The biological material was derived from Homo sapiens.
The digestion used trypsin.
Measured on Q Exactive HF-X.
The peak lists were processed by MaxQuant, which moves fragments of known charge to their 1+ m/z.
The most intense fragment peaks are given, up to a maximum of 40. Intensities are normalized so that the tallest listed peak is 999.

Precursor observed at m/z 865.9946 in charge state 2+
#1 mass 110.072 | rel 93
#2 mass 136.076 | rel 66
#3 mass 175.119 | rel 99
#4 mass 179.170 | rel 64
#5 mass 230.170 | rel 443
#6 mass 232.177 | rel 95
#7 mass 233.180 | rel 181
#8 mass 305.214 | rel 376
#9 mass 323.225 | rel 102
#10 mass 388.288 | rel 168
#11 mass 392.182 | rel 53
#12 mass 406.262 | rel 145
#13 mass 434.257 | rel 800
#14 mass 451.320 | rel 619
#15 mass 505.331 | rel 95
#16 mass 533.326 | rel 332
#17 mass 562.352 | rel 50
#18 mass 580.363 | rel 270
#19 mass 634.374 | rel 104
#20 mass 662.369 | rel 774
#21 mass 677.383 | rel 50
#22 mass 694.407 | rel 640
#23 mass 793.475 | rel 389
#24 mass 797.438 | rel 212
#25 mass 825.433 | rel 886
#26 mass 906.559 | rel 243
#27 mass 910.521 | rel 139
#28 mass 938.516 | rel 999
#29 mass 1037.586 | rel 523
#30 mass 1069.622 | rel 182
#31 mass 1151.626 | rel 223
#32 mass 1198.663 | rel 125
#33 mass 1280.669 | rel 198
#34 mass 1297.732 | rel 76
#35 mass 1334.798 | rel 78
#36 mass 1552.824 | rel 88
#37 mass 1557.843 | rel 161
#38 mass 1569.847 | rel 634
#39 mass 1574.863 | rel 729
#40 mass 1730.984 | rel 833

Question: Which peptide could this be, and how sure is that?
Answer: [TMTpro]-Q[Deamidated]VEYLVNEK[TMTpro]
Probability: 99%
Alternative assignments: none

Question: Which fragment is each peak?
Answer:
451.320	y1
580.363	y2
694.407	y3
793.475	y4
906.559	y5
1069.622	y6
1198.663	y7
1297.732	y8
434.257	b1
533.326	b2
662.369	b3
825.433	b4
938.516	b5
1037.586	b6
1151.626	b7
1280.669	b8
562.352	y2-H2O
677.383	y3-NH3
406.262	a1
505.331	a2
634.374	a3
797.438	a4
910.521	a5
1730.984	parent
392.182	int VEY
136.076	Imm-Y
305.214	whole tag

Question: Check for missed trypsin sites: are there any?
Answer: No missed cleavages.

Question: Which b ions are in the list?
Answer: b1, b2, b3, b4, b5, b6, b7 and b8.

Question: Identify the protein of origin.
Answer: Aspartate aminotransferase, cytoplasmic (GOT1, P17174), residues 370 to 378.